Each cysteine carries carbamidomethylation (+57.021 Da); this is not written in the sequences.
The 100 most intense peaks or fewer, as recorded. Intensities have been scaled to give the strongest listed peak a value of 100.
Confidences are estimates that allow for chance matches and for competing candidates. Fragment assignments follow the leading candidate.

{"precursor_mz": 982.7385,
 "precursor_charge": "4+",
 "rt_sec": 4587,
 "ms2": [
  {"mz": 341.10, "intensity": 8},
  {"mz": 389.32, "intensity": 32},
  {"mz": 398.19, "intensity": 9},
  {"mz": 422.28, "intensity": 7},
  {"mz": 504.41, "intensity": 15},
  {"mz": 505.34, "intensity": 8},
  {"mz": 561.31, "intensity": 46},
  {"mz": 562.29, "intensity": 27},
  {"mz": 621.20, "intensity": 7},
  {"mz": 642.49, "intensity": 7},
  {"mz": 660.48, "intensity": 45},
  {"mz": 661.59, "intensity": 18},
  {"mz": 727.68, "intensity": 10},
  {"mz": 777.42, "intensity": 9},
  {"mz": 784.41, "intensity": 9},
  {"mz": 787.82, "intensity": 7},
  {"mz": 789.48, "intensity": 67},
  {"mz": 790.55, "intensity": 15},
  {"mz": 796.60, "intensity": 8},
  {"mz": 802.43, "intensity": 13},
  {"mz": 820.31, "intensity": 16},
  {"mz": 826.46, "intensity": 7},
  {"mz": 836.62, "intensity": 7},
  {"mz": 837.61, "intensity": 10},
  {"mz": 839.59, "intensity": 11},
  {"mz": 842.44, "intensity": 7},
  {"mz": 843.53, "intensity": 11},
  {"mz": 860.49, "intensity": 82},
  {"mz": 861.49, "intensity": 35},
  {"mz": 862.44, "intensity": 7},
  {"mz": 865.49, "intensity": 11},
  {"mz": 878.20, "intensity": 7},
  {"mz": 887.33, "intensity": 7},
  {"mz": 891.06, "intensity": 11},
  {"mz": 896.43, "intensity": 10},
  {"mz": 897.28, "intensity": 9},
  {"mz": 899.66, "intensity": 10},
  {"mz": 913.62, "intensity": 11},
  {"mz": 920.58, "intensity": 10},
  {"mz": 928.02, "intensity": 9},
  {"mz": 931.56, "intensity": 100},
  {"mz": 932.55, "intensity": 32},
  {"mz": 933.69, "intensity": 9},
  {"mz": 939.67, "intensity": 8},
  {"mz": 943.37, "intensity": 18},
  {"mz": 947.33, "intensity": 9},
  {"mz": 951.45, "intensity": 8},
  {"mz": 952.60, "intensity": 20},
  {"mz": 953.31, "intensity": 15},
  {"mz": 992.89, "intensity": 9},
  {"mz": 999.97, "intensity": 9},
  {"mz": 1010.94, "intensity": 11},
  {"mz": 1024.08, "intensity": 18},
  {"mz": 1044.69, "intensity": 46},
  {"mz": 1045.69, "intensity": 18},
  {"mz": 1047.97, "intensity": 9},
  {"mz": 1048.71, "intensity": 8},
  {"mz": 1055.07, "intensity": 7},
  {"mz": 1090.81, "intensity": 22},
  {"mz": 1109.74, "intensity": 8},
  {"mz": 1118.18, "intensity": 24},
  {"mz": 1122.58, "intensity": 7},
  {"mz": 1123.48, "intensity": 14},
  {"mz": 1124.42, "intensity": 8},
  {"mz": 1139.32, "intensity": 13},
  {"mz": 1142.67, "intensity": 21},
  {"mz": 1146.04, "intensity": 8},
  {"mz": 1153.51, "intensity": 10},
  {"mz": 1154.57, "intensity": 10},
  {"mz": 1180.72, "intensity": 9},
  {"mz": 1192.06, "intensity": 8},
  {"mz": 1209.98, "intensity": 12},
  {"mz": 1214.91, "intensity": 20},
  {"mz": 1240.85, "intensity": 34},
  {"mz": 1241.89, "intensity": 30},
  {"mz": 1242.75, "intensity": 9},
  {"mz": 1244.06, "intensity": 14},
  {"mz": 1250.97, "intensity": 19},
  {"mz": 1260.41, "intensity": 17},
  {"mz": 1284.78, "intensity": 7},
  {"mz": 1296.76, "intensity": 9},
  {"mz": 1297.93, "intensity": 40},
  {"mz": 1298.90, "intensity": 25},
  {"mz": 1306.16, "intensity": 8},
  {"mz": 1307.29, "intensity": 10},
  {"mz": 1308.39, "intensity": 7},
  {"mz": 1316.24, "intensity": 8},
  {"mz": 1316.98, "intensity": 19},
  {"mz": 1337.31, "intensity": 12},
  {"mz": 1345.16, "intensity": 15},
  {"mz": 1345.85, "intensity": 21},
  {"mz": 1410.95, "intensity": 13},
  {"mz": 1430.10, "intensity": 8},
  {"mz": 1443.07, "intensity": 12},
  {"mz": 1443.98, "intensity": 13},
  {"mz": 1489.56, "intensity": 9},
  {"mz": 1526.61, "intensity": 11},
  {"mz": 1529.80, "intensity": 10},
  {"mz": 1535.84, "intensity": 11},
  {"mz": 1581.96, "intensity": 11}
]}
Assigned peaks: y3 +TIR 389.32, y4 +D 504.41, y5 +G 561.31, y6 +V 660.48, y7 +E 789.48, y8 +A 860.49, y9 +A 931.56, y10 +I 1044.69, y12 +PV 1240.85, y12++ 621.20, y13 +G 1297.93, y14 +L 1410.95, y21++ 1109.74, b16++ 920.58, b19++ +EEH 1118.18, b23++ 1316.24, b26++ +GPV 1443.07, y6-H2O 642.49, y8-H2O 842.44, b23-H2O++ 1307.29, y8-NH3 or y24+++ 843.53, y6 isotope 661.59, y7 isotope 790.55, y8 isotope 861.49, y9 isotope 932.55, y10 isotope 1045.69, y12 isotope 1241.89, y13 isotope 1298.90
Proposed peptide: EYTDASFSNQKERGPEEEHLGILGPVIAAEVGDTIR, probability 90%
Modified residues: none; Formula: C170H267N47O60; Monoisotopic mass: 3926.9286 Da; Share of listed intensity explained: 50%; Bonds covered: 14 of 35; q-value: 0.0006; Observed mass: 3926.925 Da; Order not fixed by the main ion series: E1-P15, E17-H19, L20-I22, P25-V26, T34-R36

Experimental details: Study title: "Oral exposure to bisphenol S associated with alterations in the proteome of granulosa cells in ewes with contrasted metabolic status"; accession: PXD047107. The biological material was derived from Ovis aries. Proteins were subjected to digestion with trypsin. The spectra were recorded on LTQ Orbitrap Velos. Fragment m/z values are accurate only to about 0.5.